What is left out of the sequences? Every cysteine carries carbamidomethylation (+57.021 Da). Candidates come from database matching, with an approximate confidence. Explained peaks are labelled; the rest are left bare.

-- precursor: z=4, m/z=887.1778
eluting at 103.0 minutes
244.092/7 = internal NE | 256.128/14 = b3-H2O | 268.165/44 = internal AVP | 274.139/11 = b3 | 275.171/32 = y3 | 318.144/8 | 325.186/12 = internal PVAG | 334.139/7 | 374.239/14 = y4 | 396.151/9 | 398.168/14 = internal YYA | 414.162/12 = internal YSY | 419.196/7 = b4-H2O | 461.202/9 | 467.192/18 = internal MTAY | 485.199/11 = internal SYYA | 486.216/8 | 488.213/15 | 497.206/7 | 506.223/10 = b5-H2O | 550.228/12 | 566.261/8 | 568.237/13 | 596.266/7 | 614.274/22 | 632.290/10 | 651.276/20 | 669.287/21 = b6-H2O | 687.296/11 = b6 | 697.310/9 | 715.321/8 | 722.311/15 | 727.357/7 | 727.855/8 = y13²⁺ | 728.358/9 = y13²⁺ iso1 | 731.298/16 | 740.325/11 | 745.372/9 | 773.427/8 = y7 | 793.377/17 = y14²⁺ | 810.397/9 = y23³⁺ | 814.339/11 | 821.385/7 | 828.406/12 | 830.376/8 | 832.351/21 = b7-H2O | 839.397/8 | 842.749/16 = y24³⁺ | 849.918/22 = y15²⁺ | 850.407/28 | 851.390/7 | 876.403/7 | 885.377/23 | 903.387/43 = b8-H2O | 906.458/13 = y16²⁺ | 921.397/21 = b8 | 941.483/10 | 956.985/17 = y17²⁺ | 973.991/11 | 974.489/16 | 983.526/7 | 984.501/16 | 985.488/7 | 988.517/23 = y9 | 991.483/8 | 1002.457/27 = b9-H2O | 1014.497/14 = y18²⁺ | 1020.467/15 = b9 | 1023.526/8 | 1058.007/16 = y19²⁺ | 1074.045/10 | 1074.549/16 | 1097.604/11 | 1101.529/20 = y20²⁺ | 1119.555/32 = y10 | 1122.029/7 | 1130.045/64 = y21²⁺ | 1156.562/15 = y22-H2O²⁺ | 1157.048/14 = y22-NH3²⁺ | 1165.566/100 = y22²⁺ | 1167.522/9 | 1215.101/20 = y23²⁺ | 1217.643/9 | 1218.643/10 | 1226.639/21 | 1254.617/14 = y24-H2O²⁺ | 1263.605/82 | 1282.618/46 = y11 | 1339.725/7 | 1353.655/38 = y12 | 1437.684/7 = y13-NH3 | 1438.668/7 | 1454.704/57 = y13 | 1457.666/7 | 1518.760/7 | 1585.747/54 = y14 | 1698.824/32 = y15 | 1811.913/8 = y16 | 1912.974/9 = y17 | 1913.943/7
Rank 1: TATYSYYAVPVAGSSDTLLMTAYMTNRNEVAGK
ID confidence: 99%
Bond coverage: 22 of 32
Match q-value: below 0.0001
Protein: Levansucrase (ftf, P11701)
Residues: 572-604
Organism: Streptococcus mutans
Residues whose order the peaks leave open: T1-T3, Y4-Y6, Y7-A8, T25-N26, R27-E29, A31-K33

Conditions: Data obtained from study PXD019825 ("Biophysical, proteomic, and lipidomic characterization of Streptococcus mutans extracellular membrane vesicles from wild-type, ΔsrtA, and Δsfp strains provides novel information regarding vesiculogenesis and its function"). In terms of species, the sample is from Streptococcus mutans serotype C. Experimental condition: material: cytoplasmic membrane; medium: Terleckyj defined medium; genotype: srtA deletion. The proteins underwent trypsin digestion. The spectra were recorded on Q Exactive HF.